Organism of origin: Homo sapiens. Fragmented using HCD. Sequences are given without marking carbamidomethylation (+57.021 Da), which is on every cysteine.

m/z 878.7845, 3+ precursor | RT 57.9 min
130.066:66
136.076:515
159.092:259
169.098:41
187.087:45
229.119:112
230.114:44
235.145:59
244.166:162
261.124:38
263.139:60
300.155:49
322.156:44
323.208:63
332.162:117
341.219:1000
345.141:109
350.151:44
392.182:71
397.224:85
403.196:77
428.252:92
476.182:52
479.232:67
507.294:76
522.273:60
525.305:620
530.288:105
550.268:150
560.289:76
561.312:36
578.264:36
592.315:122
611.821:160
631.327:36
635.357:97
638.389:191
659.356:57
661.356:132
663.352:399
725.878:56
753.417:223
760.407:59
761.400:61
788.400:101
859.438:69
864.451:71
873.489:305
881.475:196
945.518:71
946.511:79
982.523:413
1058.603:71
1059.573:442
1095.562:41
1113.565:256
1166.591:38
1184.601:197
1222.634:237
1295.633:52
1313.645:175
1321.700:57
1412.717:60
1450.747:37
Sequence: APYAFLPIWYVEAMTQDLPSPPK
Match probability: 0.98
Mods: none; Cleavages seen: 20 of 22; Source protein: Decapping and exoribonuclease protein (DXO, O77932)
Matched peaks: 244.166 = y2 | 341.219 = y3 | 428.252 = y4 | 525.305 = y5 | 638.389 = y6 | 753.417 = y7 | 881.475 = y8 | 982.523 = y9 | 1113.565 = y10 | 1184.601 = y11 | 1313.645 = y12 | 1412.717 = y13 | 788.400 = y14^2 | 169.098 = b2 | 332.162 = b3 | 403.196 = b4 | 550.268 = b5 | 663.352 = b6 | 760.407 = b7 | 873.489 = b8 | 1059.573 = b9 | 1222.634 = b10 | 1321.700 = b11 | 1450.747 = b12 | 323.208 = y3-H2O | 507.294 = y5-H2O | 864.451 = y8-NH3 | 1095.562 = y10-H2O | 1166.591 = y11-H2O | 1295.633 = y12-H2O | 522.273 = a5 | 635.357 = a6 | 229.119 = int(VE) | 230.114 = int(TQ) | 235.145 = int(YV-CO) | 261.124 = int(PY) | 263.139 = int(YV) | 322.156 = int(WY-CO) | 345.141 = int(TQD) | 350.151 = int(WY) | 392.182 = int(YVE) | 397.224 = int(PIW) | 476.182 = int(MTQD) | 479.232 = int(PYAF) | 560.289 = int(PIWY) | 578.264 = int(WYVE) | 592.315 = int(PYAFL) | 659.356 = int(PIWYV) | 136.076 = Y immonium | 159.092 = W immonium
Likely interfering peptide: LEGGPGWLAEAIVTWR, charge 2, m/z 877.97; its peaks: 300.155 = b3 | 561.312 = y4 | 945.518 = y8 | 1058.603 = y9